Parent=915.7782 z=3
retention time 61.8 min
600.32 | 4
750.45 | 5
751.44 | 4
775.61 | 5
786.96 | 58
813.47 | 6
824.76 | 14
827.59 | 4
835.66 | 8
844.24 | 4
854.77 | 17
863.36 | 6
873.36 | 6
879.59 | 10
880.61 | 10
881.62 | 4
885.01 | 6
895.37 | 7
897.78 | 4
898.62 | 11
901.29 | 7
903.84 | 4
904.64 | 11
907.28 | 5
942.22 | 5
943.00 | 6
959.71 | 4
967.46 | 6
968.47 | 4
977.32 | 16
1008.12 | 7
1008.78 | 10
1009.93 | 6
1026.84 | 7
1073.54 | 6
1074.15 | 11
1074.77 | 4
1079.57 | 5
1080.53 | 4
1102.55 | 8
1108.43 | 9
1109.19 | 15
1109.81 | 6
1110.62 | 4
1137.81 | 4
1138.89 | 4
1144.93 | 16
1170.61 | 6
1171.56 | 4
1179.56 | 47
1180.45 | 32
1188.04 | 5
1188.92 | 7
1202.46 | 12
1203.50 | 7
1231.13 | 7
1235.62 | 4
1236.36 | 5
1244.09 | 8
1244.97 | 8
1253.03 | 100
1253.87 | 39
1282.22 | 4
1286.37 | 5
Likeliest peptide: [Carbamidomethyl]-AITDAAMMAEELKKEQDTSAHLER 25%
Precursor neutral mass: 2744.313 Da
Matched peaks:
813.47  y7
1008.12  y17(2+)
1073.54  y18(2+)
1109.19  y19(2+)
1144.93  y20(2+)
1202.46  y21(2+)
1253.03  y22(2+)
600.32  b6

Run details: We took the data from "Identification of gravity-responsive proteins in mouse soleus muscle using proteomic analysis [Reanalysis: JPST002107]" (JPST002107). Sample species: Mus musculus. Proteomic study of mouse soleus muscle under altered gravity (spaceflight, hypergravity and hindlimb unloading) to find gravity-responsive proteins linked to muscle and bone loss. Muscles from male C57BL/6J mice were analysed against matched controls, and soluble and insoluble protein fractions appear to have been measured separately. Experimental condition: strain: C57BL/6J; material: soleus muscle; treatment: hindlimb unloading. Digestion was done with trypsin. The mass spectrometer used for acquisition was LTQ Orbitrap Elite. The fragment scans are low resolution (about ±0.5 m/z).